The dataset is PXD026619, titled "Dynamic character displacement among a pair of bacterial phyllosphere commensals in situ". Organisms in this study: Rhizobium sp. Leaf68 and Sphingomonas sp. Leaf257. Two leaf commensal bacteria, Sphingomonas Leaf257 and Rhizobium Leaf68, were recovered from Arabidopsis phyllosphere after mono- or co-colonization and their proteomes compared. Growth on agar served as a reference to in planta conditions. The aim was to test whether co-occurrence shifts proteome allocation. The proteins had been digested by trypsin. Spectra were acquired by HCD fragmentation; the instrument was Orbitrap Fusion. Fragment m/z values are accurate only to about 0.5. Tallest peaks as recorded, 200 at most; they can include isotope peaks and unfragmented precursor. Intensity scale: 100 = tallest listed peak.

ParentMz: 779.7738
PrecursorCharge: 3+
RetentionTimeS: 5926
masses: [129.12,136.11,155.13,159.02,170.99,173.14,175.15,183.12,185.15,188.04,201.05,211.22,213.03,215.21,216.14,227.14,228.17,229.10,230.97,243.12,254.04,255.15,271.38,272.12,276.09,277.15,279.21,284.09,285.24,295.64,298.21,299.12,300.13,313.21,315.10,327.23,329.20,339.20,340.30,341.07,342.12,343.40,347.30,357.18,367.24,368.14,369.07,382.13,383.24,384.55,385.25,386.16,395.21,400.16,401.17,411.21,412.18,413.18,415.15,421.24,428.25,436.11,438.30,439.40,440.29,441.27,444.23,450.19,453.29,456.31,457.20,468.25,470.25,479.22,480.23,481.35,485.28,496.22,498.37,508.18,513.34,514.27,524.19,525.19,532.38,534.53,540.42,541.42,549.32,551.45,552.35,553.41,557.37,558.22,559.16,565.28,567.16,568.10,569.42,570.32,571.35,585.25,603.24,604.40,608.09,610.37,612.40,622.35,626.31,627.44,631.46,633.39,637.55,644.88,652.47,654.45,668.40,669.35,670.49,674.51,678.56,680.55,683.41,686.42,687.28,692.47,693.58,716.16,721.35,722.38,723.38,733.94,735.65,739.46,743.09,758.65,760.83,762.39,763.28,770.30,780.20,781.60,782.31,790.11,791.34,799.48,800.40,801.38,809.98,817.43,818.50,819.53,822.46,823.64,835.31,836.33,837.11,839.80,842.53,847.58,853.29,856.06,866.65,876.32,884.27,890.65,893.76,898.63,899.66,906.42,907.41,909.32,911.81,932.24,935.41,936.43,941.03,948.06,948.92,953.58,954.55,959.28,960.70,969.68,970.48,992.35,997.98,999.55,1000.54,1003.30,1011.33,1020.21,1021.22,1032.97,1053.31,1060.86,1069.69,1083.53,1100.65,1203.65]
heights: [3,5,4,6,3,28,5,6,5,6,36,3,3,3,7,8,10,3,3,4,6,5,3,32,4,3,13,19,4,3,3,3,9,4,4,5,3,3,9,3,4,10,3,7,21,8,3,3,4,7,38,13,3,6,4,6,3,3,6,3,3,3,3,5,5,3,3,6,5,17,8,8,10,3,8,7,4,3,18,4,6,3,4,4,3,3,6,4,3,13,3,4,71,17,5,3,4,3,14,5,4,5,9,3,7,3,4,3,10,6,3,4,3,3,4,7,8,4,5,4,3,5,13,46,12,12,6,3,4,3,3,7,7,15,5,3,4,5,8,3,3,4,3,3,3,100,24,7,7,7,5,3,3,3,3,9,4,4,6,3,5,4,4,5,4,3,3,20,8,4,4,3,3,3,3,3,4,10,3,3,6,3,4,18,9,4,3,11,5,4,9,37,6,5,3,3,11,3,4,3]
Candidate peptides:
* SAILLAGLNTPGETTVIEPIATR (99%)
Monoisotopic mass: 2336.2951 Da; Precursor mass error: +1.9 ppm; Share of listed intensity explained: 36%; Bond coverage: 15 of 22; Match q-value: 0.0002; Order not fixed by the main ion series: S1-I3, N9-T10, P11-E13, P19-I20, A21-T22
Fragment ions: 175.15 is y1; 347.30 is y3; 557.37 is y5; 279.21 is y5(2+); 686.42 is y6; 799.48 is y7; 898.63 is y8; 999.55 is y9; 1100.65 is y10; 692.47 is y13(2+); 272.12 is b3; 385.25 is b4; 498.37 is b5; 569.42 is b6; 626.31 is b7; 739.46 is b8; 954.55 is b10; 683.41 is y13-H2O(2+); 367.24 is b4-H2O; 386.16 is b4 M+1; 558.22 is y5 M+1; 570.32 is b6 M+1; 687.28 is y6 M+1; 800.40 is y7 M+1; 899.66 is y8 M+1; 1000.54 is y9 M+1